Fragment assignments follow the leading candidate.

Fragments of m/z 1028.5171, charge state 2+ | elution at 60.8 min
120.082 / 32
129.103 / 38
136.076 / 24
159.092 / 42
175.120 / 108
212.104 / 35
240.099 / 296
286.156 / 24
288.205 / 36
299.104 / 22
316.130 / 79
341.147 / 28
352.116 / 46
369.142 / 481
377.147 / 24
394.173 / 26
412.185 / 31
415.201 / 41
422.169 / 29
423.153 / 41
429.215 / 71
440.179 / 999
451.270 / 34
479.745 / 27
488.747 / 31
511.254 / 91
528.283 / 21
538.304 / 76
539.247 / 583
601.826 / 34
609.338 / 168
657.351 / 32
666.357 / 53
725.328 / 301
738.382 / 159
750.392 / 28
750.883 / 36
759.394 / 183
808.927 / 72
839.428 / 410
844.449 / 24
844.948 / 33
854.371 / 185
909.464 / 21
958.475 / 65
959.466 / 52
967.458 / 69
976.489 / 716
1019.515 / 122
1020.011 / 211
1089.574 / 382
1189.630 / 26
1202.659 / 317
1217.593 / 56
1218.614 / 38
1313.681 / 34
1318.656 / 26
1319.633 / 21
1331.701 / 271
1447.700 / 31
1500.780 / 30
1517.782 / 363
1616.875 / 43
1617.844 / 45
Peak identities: y1 = 175.120 | y2 = 288.205 | y3 = 451.270 | y4 = 538.304 | y5 = 609.338 | y6 = 738.382 | y7 = 839.428 | y8 = 976.489 | y8²⁺ = 488.747 | y9 = 1089.574 | y10 = 1202.659 | y11 = 1331.701 | y11²⁺ = 666.357 | y12 = 1517.782 | y12²⁺ = 759.394 | y13²⁺ = 808.927 | y14²⁺ = 844.449 | b2 = 240.099 | b3 = 369.142 | b4 = 440.179 | b5 = 539.247 | b6 = 725.328 | b7 = 854.371 | b8 = 967.458 | b10 = 1217.593 | b11 = 1318.656 | b12 = 1447.700 | y8-H2O = 958.475 | y8-NH3 = 959.466 | y8-H2O²⁺ = 479.745 | y11-H2O = 1313.681 | y11-H2O²⁺ = 657.351 | y12-H2O²⁺ = 750.392 | y12-NH3²⁺ = 750.883 | b3-NH3 = 352.116 | b4-H2O = 422.169 | b4-NH3 = 423.153 | a2 = 212.104 | a3 = 341.147 | a4 = 412.185 | a5 = 511.254 | p-H2O²⁺ = 1019.515 | p-NH3²⁺ = 1020.011 | internal VW = 286.156 | internal WE = 316.130 | internal VWE = 415.201 | internal WEL = 429.215 | internal VWEL = 528.283 | immonium Y = 136.076 | immonium W = 159.092 | y14²⁺+i = 844.948
Rank 1: [Gln->pyro-Glu]-QQEAVWELLHTEASYIR 99%
Modifications: cyclisation to pyroglutamate on the N-terminus
Formula: C93H138N24O29
Precursor neutral mass: 2055.020 Da
Order not shown by the fragments: Q1-Q2

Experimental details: The sample under study is from Homo sapiens. Fragmentation method: HCD.